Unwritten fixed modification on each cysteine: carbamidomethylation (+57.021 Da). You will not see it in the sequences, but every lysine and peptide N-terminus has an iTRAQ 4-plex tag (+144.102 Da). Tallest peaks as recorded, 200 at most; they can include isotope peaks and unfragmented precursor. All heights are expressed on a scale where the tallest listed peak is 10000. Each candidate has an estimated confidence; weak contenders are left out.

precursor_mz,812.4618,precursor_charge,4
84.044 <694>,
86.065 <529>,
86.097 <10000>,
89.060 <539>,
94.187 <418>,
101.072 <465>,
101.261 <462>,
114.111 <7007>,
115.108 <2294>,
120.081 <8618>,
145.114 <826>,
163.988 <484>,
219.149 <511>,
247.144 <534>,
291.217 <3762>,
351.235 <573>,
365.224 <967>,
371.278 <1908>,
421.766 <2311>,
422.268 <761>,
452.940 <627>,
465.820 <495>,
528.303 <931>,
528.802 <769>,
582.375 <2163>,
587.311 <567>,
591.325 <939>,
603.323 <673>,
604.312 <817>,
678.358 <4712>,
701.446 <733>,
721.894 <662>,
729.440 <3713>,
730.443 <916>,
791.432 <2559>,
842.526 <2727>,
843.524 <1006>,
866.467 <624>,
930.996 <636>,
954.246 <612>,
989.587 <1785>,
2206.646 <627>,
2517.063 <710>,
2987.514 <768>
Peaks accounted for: 86.097 = immonium L/I; 120.081 = immonium F; 114.111 = tag reporter; 678.358 = y(5); 291.217 = y(1); 729.440 = b(5); 842.526 = b(6); 791.432 = y(6); 115.108 = tag reporter; 582.375 = b(4); 371.278 = b(2); 989.587 = b(7); 843.524 = b(6) M+1; 591.325 = y(4); 730.443 = b(5) M+1; 701.446 = a(5); 84.044 = immonium E-H2O; 930.996 = y(14) 2+; 866.467 = y(13) 2+; 247.144 = int(FV); 219.149 = int(FV-CO); 101.072 = immonium Q
ID: LLPNFIFVANIESKDPQQIISGNEK
Assignment confidence: fairly confident, 90%
Matched intensity: 78%
Cleavages seen: 11 of 24
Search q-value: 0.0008

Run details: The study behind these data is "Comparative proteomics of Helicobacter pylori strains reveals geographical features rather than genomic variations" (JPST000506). Recorded for this sample: organism: Helicobacter pylori. The enzyme used for digestion was trypsin.